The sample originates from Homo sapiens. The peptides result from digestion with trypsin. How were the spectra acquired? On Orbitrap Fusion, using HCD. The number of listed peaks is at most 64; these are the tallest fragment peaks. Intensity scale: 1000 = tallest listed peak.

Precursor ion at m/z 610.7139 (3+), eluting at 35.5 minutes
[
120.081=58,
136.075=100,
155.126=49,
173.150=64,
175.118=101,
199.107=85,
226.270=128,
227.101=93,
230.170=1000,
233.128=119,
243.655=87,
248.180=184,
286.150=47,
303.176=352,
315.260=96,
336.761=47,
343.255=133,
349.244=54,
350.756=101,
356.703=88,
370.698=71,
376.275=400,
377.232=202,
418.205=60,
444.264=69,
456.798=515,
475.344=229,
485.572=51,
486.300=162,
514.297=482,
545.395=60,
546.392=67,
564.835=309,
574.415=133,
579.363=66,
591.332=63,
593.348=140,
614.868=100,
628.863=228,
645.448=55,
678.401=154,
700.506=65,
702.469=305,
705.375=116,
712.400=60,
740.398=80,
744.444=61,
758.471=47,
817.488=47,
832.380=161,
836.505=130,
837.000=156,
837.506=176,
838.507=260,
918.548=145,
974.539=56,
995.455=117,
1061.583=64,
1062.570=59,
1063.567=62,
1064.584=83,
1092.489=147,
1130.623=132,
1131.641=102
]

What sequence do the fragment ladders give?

The neutral mass is 1829.120 Da for the 3+ precursor at m/z 610.7139.

y ions, from the C-terminus, starting at water plus a proton (19.018):
y1 376.275: +357.257 = K(+229.16)
y2 475.344: +99.069 = V
y3 574.415: +99.071 = V
y4 645.448: +71.033 = A
y5 702.469: +57.021 = G
y6 817.488: +115.019 = maybe D
y7 918.548: +101.060 = T
y9 1130.623: +212.075 = a mass that would fit D + P
MH+ - last y ion: 699.50 = a mass that would fit K(+229.16) + L/I, after taking off the terminal +229.16

b series (read from the N-terminus; start 1.007, a proton):
b1 343.255: +342.248 = L/I with the terminal +229.16
b2 700.506: +357.251 = K(+229.16)

Putting the steps together: [+229.1629]-LK[+229.1629][212.075]T[115.019]GAVVK[+229.1629]. This is not a full sequence. Any L could be I.

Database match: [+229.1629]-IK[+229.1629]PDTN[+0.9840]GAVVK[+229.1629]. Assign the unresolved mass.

212.075: PD, 212.080 by calculation
115.019: N[+0.9840], 115.027 by calculation
The peptide's calculated mass is 1829.123 Da.

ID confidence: secure
Annotation:
mz,ion
376.275,y1
475.344,y2
574.415,y3
645.448,y4
702.469,y5
817.488,y6
918.548,y7
1130.623,y9
744.444,y10^2+
343.255,b1
700.506,b2
350.756,b2^2+
456.798,b4^2+
564.835,b6^2+
593.348,b7^2+
628.863,b8^2+
678.401,b9^2+
315.260,a1
230.170,intact tag